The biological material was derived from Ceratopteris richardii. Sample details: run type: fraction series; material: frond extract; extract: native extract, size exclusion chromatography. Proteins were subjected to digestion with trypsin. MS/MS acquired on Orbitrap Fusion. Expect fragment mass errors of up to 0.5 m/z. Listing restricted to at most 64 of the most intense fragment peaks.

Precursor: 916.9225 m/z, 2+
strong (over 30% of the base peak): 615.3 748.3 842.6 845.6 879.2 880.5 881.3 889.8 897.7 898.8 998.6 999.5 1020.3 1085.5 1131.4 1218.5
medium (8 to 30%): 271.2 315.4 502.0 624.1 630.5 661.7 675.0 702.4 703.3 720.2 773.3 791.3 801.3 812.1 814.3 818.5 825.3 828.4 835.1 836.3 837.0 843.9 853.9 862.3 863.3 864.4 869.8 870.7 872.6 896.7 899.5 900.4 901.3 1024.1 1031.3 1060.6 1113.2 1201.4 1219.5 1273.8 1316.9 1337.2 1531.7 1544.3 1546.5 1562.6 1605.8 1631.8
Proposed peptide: AAQSSDSTSPQASPSQQR, probability 0.99
Modifications: none | Calculated mass: 1831.8296 Da | Bonds covered: 7 of 17 | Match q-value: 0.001 | Protein's organism: Ceratopteris richardii | Cleavage: one end was not made by the enzyme | Order not fixed by the main ion series: A1-Q3, S4-D6, S7-T8, P10-Q11, P14-R18
Fragment ions:
615.3 y5
702.4 y6
773.3 y7
998.6 y9
1085.5 y10
1273.8 y12
1562.6 y15
271.2 b3
748.3 b8
1060.6 b11
1131.4 b12
1218.5 b13
1201.4 b13-NH3
720.2 a8
999.5 y9 13C
1219.5 b13 13C